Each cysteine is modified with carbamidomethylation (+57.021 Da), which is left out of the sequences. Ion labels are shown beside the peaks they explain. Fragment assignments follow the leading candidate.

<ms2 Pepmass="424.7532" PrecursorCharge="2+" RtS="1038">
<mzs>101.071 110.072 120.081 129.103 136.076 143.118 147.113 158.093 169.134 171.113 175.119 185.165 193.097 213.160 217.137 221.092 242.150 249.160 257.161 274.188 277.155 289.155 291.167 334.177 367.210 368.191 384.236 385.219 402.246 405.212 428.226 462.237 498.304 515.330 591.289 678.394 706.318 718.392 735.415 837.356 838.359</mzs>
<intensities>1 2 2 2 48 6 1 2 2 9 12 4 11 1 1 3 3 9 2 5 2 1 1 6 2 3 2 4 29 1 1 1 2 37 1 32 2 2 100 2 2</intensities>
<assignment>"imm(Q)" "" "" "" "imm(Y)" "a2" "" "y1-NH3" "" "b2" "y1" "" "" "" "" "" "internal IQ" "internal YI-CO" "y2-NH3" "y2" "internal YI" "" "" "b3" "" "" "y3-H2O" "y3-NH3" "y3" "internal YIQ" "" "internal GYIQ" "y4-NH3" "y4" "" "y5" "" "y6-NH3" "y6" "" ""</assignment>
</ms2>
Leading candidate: LGYIQVR
Conf.: 99%
Modifications: none
Precursor mass error: +0.3 ppm
Bond coverage: 6 of 6
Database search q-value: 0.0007
From protein: Flagellar protein FliL (VC_0097, Q9KVP4)
Position in protein: 52-58
Measured neutral mass: 847.492 Da
Likely also present: GYVLMDYHSGK [z=3] - 147.113 [y1], 221.092 [b2], 291.167 [y3], 428.226 [y4], 591.289 [y5], 706.318 [y6], 837.356 [y7]

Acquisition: The analysed material came from Vibrio cholerae O1 biovar El Tor str. N16961. Cells lysed by French Press, membranes pelleted by ultracentrifugation, SDS-PAGE gel cut into 10 bands, in-gel trypsin digestion, nanoLC-MS/MS on Orbitrap Fusion Lumos, data-dependent acquisition. Conditions of this sample: strain: N16961; material: membrane fraction; fraction: gel band 10. The peptides come from proteins digested with trypsin. MS/MS acquired on Orbitrap Fusion Lumos.